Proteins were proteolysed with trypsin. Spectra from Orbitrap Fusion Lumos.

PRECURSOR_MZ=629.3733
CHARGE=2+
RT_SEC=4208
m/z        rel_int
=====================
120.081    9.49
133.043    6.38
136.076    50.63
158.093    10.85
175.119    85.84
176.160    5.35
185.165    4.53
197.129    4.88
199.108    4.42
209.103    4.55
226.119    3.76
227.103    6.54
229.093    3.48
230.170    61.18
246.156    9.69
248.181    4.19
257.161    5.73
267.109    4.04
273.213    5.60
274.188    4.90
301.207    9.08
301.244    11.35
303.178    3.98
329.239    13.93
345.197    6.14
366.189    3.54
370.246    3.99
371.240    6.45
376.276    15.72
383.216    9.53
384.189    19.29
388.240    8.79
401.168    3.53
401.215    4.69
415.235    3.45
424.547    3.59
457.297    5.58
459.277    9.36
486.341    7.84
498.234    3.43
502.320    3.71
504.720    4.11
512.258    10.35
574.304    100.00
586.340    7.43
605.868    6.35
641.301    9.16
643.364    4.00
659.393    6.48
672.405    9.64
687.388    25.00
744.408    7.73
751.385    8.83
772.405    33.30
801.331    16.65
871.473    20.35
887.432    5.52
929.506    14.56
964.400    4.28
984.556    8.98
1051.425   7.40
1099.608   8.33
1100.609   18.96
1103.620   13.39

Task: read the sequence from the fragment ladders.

Taking the precursor at m/z 629.3733 with its charge of 2+, we get a neutral mass of 1256.732 Da.

y ions read from the C-terminal end; the starting point is water plus a proton (19.018):
y1 175.119: +156.101 = R
y2 274.188: +99.069 = V
y4 486.341: +212.153 = a gap (could be L/I + V, in either order)
y ion 672.405: +186.064 = a gap (could be W, or A + D, or E + G, in either order)
y ion 929.506: +257.101 = a gap (could be A + W, or C(+57.02) + P, or E + Q, in either order)
Mass difference, last y ion to MH+: 328.23 = V with the terminal +229.16

With a proton (1.007) as the starting point, the b ladder from the N-terminus reads:
b1 329.239: +328.232 = V with the terminal +229.16
b2 457.297: +128.058 = Q
b3 586.340: +129.043 = E
b4 643.364: +57.024 = G
b5 772.405: +129.041 = E
b6 871.473: +99.068 = V
b7 984.556: +113.083 = L/I
Delta (MH+ - H2O - last b): 255.17 = a gap (could be R + V, in either order)

The peptide matched here is (tmt)-VQEGEVLVR; its mass is calculated as 1256.729 Da. Note that the steps do not separate L from I.

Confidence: 0.99
Peak assignments:
| m/z | ion |
|---|---|
| 175.119 | y1 |
| 274.188 | y2 |
| 486.341 | y4 |
| 672.405 | y6 |
| 929.506 | y8 |
| 329.239 | b1 |
| 457.297 | b2 |
| 586.340 | b3 |
| 643.364 | b4 |
| 772.405 | b5 |
| 871.473 | b6 |
| 984.556 | b7 |
| 158.093 | y1-NH3 |
| 257.161 | y2-NH3 |
| 370.246 | y3-NH3 |
| 301.244 | a1 |
| 744.408 | a5 |
| 230.170 | cleaved tag |
Apparently also in the isolation window: (tmt)-ASADLM(ox)SYC(cam)EEHAR, 3+, precursor 628.95. Ions: y2 246.156, y3 383.216, b2 388.240, b3 459.277, y4 512.258, b4 574.304, y5 641.301, b5 687.388, y6 801.331, y7 964.400, y8 1051.425